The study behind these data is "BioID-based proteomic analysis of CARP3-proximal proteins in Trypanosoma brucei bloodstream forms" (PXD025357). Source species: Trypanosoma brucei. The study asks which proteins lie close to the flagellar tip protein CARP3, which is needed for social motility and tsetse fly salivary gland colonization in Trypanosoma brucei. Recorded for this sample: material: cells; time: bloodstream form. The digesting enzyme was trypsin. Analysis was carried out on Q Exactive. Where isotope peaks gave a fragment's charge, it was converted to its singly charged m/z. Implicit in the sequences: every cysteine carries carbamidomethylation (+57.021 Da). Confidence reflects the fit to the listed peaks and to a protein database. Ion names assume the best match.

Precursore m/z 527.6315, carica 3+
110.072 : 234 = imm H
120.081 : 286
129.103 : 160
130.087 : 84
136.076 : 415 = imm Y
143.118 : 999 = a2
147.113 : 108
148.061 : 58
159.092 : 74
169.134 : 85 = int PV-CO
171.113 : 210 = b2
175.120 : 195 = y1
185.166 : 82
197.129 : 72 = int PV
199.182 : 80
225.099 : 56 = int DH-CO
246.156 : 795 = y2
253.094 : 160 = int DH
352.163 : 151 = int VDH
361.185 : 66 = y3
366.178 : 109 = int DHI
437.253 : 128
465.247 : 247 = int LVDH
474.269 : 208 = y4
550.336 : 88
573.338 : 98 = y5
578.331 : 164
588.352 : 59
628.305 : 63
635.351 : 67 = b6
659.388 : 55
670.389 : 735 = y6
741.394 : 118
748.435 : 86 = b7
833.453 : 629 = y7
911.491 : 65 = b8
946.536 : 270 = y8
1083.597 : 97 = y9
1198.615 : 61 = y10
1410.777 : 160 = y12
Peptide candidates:
1) GILVDHIYPVLDAR (confidence 0.99)
Theoretical neutral mass: 1579.8722 Da; Explained intensity: 80%; Bonds covered: 11 of 13; Source protein: Calpain, putative (Tb10.70.5950, Q38C53); Location: 912-925; Measured neutral mass: 1579.873 Da